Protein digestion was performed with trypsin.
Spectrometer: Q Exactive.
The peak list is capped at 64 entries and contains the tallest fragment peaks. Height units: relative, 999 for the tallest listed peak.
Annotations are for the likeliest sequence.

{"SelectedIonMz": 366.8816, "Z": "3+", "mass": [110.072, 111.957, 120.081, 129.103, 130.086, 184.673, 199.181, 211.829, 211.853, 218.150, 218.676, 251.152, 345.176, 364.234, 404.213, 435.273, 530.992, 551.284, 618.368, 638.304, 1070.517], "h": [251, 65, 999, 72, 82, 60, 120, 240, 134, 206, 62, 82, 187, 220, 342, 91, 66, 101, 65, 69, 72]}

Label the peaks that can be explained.
218.15 y2
404.21 y4
551.28 y5
364.23 b3
435.27 b4
199.18 a2
251.15 int(LH)
110.07 immonium H
120.08 immonium F

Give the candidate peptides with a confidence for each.
- LLHAIFGEKA (confidence 99%)

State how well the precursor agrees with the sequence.
Error -0.3 ppm vs. calculated m/z 366.8817.